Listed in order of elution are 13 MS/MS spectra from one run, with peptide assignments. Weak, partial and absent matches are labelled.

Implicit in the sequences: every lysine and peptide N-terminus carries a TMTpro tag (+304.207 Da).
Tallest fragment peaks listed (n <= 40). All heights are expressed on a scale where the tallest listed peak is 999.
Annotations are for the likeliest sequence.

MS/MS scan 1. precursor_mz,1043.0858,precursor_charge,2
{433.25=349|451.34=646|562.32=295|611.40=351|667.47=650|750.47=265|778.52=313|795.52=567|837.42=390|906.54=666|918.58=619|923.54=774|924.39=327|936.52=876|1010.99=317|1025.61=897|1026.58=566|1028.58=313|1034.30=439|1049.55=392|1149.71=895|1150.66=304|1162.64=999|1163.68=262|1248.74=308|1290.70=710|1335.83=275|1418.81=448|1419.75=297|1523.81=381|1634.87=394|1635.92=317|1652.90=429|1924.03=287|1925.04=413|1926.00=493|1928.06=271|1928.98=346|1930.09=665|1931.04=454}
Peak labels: 451.34 (y1 +K), 667.47 (y3 +SE), 795.52 (y4 +Q), 923.54 (y5 +Q), 1149.71 (y7 +LL), 1248.74 (y8 +V), 1335.83 (y9 +S), 1523.81 (y11 +ST), 1652.90 (y12 +E), 433.25 (b1 +Q), 562.32 (b2 +E), 750.47 (b4 +ST), 837.42 (b5 +S), 936.52 (b6 +V), 1049.55 (b7 +L), 1162.64 (b8 +L), 1290.70 (b9 +Q), 1418.81 (b10 +Q), 1634.87 (b12 +SE), 906.54 (y5-NH3), 1034.30 (parent-H2O(2+)), 924.39 (y5 isotope), 1150.66 (y7 isotope), 1163.68 (b8 isotope), 1419.75 (b10 isotope), 1635.92 (b12 isotope)
Candidate sequences: {"QESTSVLLQQSEK": "99%"}
Matched intensity: 67%
Cleavages seen: 10 of 12
Source protein: Desmoglein-2 (DSG2, Q14126)
Protein's organism: Homo sapiens
Measured neutral mass: 2084.157 Da

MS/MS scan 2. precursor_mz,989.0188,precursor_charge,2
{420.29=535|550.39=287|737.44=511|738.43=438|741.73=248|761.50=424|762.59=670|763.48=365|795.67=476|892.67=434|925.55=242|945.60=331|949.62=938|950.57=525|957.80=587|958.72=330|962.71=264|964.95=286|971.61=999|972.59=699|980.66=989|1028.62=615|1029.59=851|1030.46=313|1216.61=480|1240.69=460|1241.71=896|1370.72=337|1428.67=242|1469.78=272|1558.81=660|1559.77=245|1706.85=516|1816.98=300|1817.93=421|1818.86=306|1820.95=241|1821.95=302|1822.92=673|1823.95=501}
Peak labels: 1028.62 (y9), 1240.69 (y11 +PD), 737.44 (b4), 949.62 (b6 +PD), 950.57 (b6 isotope)
Candidate sequences: {"GFVEPDHYVVVGAQR": "50%", "SPSPREGSLTGSSPGTR": "10%", "none of these": "40%"}
Different peptides fit this precursor.
Measured neutral mass: 1976.023 Da

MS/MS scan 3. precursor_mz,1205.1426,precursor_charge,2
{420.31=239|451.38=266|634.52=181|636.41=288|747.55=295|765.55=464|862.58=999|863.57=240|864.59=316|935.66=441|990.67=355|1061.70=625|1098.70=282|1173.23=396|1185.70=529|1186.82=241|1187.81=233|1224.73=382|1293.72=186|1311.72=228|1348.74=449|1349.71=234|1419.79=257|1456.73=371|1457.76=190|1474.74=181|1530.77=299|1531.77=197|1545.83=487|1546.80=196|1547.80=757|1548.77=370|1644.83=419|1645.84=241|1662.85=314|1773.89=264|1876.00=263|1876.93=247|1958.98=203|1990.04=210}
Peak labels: 451.38 (y1 +K), 636.41 (y3 +NA), 765.55 (y4 +E), 864.59 (y5 +V), 935.66 (y6 +A), 1098.70 (y7 +Y), 1185.70 (y8 +S), 1348.74 (y9 +Y), 1419.79 (y10 +A), 1547.80 (y11 +Q), 1662.85 (y12 +D), 1990.04 (y15 +LTL), 420.31 (b1 +D), 634.52 (b3 +LT), 747.55 (b4 +L), 862.58 (b5 +D), 990.67 (b6 +Q), 1061.70 (b7 +A), 1224.73 (b8 +Y), 1311.72 (b9 +S), 1474.74 (b10 +Y), 1545.83 (b11 +A), 1644.83 (b12 +V), 1773.89 (b13 +E), 1958.98 (b15 +NA), 1530.77 (y11-NH3), 1293.72 (b9-H2O), 1456.73 (b10-H2O), 863.57 (b5 isotope), 1186.82 (y8 isotope), 1349.71 (y9 isotope), 1531.77 (y11-NH3 isotope), 1546.80 (b11 isotope), 1548.77 (y11 isotope)
Candidate sequences: {"DLTLDQAYSYAVENAK": "99%"}
Matched intensity: 88%
Cleavages seen: 13 of 15
Source protein: Tryptophan--tRNA ligase, cytoplasmic (WARS1, P23381)
Protein's organism: Homo sapiens
Measured neutral mass: 2408.271 Da

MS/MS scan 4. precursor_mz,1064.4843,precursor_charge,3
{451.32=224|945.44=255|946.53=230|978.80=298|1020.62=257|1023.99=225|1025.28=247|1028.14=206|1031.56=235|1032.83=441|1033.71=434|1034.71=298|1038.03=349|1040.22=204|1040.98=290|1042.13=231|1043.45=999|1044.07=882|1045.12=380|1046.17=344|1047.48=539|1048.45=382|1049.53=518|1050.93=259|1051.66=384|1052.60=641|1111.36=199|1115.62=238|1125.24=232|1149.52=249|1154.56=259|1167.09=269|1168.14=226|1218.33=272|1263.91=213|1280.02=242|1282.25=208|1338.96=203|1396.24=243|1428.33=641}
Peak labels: 945.44 (y7), 451.32 (a2)
Candidate sequences: {"SSAQLLEDWGM(+15.99)EDIDHVFSEEDYR": "60%", "none of these": "40%"}
Measured neutral mass: 3190.431 Da

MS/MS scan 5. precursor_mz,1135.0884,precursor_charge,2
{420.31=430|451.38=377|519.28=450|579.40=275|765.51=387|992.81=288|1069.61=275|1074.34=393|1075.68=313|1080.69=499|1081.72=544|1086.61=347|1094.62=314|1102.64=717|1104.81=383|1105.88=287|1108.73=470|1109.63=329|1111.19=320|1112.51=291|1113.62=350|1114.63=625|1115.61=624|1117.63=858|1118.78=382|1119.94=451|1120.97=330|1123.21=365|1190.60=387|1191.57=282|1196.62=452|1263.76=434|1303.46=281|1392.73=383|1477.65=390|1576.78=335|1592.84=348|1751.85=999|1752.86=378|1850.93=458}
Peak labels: 579.40 (y4), 765.51 (y5 +W), 1080.69 (y8 +LTT), 420.31 (b1 +D), 519.28 (b2 +V)
Candidate sequences: {"DVPLETDDLTTWLYQR": "90%"}
Matched intensity: 12%
Cleavages seen: 5 of 15
Source protein: Acyl-CoA:lysophosphatidylglycerol acyltransferase 1 (LPGAT1, Q92604)
Protein's organism: Homo sapiens
Measured neutral mass: 2268.162 Da

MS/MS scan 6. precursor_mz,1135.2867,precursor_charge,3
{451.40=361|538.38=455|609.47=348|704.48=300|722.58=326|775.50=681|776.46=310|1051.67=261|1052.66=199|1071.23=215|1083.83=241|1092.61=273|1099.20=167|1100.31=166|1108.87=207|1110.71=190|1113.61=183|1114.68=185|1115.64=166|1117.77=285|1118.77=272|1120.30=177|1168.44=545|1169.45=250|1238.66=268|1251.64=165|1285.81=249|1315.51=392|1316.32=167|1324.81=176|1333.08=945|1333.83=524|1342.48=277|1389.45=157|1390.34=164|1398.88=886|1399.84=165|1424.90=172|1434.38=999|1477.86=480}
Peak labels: 451.40 (y1 +K), 538.38 (y2 +S), 609.47 (y3 +A), 722.58 (y4 +L), 1051.67 (y7 +DTL), 1238.66 (y22(2+)), 1315.51 (y24(2+) +PG), 704.48 (b4), 775.50 (b5 +A), 1168.44 (b22-H2O(2+)), 1389.45 (b26-H2O(2+)), 1424.90 (b27-H2O(2+)), 776.46 (b5 isotope), 1052.66 (y7 isotope)
Candidate sequences: {"ATVQAPGPPGLLDGTADDATTVDTLLASK": "90%"}
Matched intensity: 37%
Cleavages seen: 8 of 28
Source protein: Integrator complex assembly factor BRAT1 (BRAT1, Q6PJG6)
Protein's organism: Homo sapiens
Measured neutral mass: 3402.838 Da

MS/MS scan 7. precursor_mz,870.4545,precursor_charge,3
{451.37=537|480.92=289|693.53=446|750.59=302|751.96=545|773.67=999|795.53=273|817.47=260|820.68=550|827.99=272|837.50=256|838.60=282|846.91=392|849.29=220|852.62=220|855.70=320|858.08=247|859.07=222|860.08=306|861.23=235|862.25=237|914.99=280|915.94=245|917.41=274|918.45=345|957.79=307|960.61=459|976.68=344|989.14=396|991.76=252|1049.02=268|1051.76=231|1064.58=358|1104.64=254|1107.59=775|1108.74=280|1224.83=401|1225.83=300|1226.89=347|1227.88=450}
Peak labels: 917.41 (y7), 1064.58 (y8 +F), 751.96 (y13(2+)), 693.53 (b3 +QFL), 960.61 (b6 +PVA), 480.92 (b6(2+)), 1107.59 (b7 +F), 773.67 (b12(2+)), 846.91 (b13(2+) +F), 1108.74 (b7 isotope)
Candidate sequences: {"QFLPVAFPVGNAFSYYQSNR": "90%"}
Matched intensity: 34%
Cleavages seen: 5 of 19
Source protein: Endoplasmic reticulum transmembrane helix translocase (ATP13A1, Q9HD20)
Protein's organism: Homo sapiens
Measured neutral mass: 2608.342 Da

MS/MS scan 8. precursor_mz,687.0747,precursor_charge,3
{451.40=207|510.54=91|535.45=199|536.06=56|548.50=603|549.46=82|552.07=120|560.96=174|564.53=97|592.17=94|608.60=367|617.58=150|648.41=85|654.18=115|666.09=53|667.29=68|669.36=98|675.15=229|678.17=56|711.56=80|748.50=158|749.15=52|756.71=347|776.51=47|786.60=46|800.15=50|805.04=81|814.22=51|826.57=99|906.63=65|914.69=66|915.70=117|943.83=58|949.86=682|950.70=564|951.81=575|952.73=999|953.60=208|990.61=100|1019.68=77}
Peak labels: 451.40 (y1 +K), 548.50 (y2 +P), 711.56 (y3 +Y), 826.57 (y4 +D), 906.63 (b5), 1019.68 (b6 +L), 510.54 (b6(2+)), 560.96 (b7(2+) +T), 617.58 (b8(2+) +L), 675.15 (b9(2+) +D), 756.71 (b10(2+) +Y), 552.07 (b7-H2O(2+)), 608.60 (b8-H2O(2+)), 666.09 (b9-H2O(2+)), 549.46 (y2 isotope)
Candidate sequences: {"FLDILLTLDYPK": "90%"}
Matched intensity: 37%
Cleavages seen: 7 of 11
Source protein: Procollagen-lysine,2-oxoglutarate 5-dioxygenase 2 (PLOD2, O00469)
Protein's organism: Homo sapiens
Measured neutral mass: 2058.202 Da

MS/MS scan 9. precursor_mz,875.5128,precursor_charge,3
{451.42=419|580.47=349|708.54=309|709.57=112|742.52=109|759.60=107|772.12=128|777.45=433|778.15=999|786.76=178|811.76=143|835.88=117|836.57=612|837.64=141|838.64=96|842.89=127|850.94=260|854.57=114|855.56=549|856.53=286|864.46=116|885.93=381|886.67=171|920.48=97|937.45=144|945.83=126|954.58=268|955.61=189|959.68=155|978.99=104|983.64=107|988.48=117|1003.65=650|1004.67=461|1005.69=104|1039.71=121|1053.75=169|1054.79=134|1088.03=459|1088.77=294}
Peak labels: 451.42 (y1 +K), 580.47 (y2 +E), 708.54 (y3 +Q), 855.56 (y4 +F), 954.58 (y5 +V), 1053.75 (y6 +V), 811.76 (y12(2+)), 759.60 (b4), 1003.65 (b6 +IM), 786.76 (b12(2+)), 885.93 (b14(2+) +VV), 1088.03 (b17(2+) +FQE), 854.57 (b5-H2O), 777.45 (b12-H2O(2+)), 709.57 (y3 isotope), 856.53 (y4 isotope), 955.61 (y5 isotope), 1004.67 (b6 isotope), 1054.79 (y6 isotope)
Candidate sequences: {"LLLDIMPGLETAVVFQEK": "90%"}
Matched intensity: 57%
Cleavages seen: 8 of 17
Source protein: DDB1- and CUL4-associated factor 1 (DCAF1, Q9Y4B6)
Protein's organism: Homo sapiens
Measured neutral mass: 2623.517 Da

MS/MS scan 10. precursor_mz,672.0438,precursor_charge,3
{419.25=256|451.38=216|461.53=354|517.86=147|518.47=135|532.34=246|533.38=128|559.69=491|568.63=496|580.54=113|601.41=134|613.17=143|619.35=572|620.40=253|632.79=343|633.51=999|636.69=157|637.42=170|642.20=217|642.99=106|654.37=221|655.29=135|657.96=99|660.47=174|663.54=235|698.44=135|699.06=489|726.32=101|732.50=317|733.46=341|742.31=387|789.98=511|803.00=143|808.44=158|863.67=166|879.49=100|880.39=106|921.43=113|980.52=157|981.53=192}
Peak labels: 419.25 (y3 +EDR), 532.34 (y4 +L), 619.35 (y5 +S), 879.49 (y7 +FL), 980.52 (y8 +T), 808.44 (b4), 568.63 (b7(2+) +LIT), 642.20 (b8(2+) +F), 698.44 (b9(2+) +L), 742.31 (b10(2+) +S), 732.50 (y6 or y12(2+)), 620.40 (y5 isotope)
Candidate sequences: {"FVEQLITFLSLEDR": "99%"}
Matched intensity: 33%
Cleavages seen: 7 of 13
Source protein: Proteasome activator complex subunit 4 (PSME4, Q14997)
Protein's organism: Homo sapiens
Measured neutral mass: 2013.110 Da

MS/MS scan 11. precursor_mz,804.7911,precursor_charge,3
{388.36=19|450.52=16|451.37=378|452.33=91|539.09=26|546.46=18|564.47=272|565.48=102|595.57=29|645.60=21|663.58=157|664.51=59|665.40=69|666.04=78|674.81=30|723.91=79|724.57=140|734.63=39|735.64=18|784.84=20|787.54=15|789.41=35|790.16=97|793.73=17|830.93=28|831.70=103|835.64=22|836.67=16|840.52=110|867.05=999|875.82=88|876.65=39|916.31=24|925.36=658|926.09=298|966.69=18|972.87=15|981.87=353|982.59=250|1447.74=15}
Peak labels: 451.37 (y1 +K), 564.47 (y2 +L), 663.58 (y3 +V), 734.63 (y4 +A), 835.64 (y5 +T), 966.69 (y6 +M), 790.16 (y12(2+)), 539.09 (b7(2+)), 595.57 (b8(2+) +L), 674.81 (b10(2+) +SA), 723.91 (b11(2+) +V), 789.41 (b12(2+) +M), 875.82 (b14(2+) +TA), 925.36 (b15(2+) +V), 981.87 (b16(2+) +L), 645.60 (y3-H2O), 665.40 (b10-H2O(2+)), 830.93 (b13-H2O(2+)), 916.31 (b15-H2O(2+)), 452.33 (y1 isotope), 565.48 (y2 isotope), 664.51 (y3 isotope), 735.64 (y4 isotope)
Candidate sequences: {"DTTPDELLSAVMTAVLK": "90%"}
Matched intensity: 55%
Cleavages seen: 10 of 16
Source protein: 3-ketoacyl-CoA thiolase, peroxisomal (ACAA1, P09110)
Protein's organism: Homo sapiens
Measured neutral mass: 2411.351 Da

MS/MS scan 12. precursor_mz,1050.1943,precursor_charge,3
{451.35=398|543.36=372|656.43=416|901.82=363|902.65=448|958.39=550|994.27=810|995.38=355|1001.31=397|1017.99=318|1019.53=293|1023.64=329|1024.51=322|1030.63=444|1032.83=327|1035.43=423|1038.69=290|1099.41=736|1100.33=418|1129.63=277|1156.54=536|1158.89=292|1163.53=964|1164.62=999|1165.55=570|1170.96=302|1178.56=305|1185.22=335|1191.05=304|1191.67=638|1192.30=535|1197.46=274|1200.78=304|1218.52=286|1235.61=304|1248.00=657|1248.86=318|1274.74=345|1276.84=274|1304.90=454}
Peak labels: 1163.53 (y11), 1191.05 (y23(2+)), 901.82 (b14(2+)), 958.39 (b15(2+) +L), 1099.41 (b19(2+)), 1197.46 (b21-H2O(2+))
Candidate sequences: {"YAETLFDILVAGGM(+15.99)LAPGGTLADDMMR": "60%", "none of these": "40%"}
Measured neutral mass: 3147.561 Da

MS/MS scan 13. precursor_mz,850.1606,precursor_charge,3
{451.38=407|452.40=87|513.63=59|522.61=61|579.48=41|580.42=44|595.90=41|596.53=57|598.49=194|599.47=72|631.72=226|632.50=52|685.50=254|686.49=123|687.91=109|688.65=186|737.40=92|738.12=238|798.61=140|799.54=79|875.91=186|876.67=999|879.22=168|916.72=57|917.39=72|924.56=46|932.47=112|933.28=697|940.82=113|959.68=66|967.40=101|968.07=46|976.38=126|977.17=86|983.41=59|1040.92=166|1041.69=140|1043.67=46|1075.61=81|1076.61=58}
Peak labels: 451.38 (y1 +K), 598.49 (y2 +F), 685.50 (y3 +S), 798.61 (y4 +I), 1075.61 (y6 +NY), 632.50 (b3 +VLD), 1043.67 (b7), 595.90 (b8(2+) +F), 631.72 (b9(2+) +A), 687.91 (b10(2+) +L), 737.40 (b11(2+) +V), 875.91 (b13(2+) +NY), 932.47 (b14(2+) +I), 976.38 (b15(2+) +S), 580.42 (y2-H2O), 1040.92 (b16-H2O(2+)), 452.40 (y1 isotope), 599.47 (y2 isotope), 686.49 (y3 isotope), 799.54 (y4 isotope), 1076.61 (y6 isotope)
Candidate sequences: {"VLDPNTVFALVNYISFK": "90%"}
Matched intensity: 45%
Cleavages seen: 10 of 16
Source protein: Alpha-1-antiproteinase (SERPINA1, P34955)
Protein's organism: Bos taurus
Measured neutral mass: 2547.460 Da

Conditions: This one is from Homo sapiens. Protein cleavage by trypsin. Mass spectrometer: Orbitrap Fusion Lumos. Fragmentation method: CID. Fragment masses are of low resolution, good to about 0.5 m/z.